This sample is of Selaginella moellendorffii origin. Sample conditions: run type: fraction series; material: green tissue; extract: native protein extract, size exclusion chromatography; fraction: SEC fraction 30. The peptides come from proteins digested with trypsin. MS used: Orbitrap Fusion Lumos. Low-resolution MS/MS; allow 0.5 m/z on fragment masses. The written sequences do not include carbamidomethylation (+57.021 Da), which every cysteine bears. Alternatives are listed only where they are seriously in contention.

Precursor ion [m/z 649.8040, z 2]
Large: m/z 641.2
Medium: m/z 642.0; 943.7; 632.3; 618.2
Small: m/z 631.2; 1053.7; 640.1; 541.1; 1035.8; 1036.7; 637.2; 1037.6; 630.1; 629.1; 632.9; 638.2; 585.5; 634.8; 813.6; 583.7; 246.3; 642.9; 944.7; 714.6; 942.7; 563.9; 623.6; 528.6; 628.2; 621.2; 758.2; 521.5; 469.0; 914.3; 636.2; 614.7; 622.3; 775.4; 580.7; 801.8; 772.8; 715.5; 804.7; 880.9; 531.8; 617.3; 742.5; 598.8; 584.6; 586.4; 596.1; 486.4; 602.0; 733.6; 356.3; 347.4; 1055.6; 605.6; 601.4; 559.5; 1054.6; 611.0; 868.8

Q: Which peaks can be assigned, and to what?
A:
y2 246.3
b4 486.4
prec-H2O++ 641.2
y7 813.6
y8 942.7
b9-H2O 1035.8
b9 1053.7
b9 M+1 1054.6

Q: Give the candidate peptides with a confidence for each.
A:
1. QDLEVESHDAR	almost certain